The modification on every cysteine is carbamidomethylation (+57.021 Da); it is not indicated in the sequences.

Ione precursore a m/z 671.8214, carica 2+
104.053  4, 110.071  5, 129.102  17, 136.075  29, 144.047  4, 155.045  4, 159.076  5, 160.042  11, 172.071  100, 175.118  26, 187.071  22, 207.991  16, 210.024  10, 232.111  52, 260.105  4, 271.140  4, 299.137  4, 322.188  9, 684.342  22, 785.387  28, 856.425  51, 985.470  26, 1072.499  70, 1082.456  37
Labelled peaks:
y1 175.118
y2 322.188
y5 684.342
y6 785.387
y7 856.425
y8 985.470
y9 1072.499
b2 172.071
b3 271.140
b2-NH3 155.045
immonium Y 136.075
Top hit: GNVSEATYQAFR, near certain, 99%
Formula: C58H87N17O20 | Monoisotopic mass: 1341.6313 Da | Precursor mass error: -2.3 ppm | Explained intensity: 66% | Protein: Alkylhydroperoxidase AhpD domain protein (PP_3639, Q88GS9) | Location: 162-173 | Observed mass: 1341.628 Da | Order not fixed by the main ion series: G1-N2, Y8-A10

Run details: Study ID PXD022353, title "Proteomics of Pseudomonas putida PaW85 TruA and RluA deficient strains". Sample organism: Pseudomonas putida KT2440. Recorded for this sample: strain: PaW85 (KT2440 isogenic); material: whole cells; genotype: rluA deletion; medium: M9 glucose + casamino acids; time: mid-log phase. The proteins were cleaved with trypsin. Instrument of acquisition: LTQ Orbitrap XL.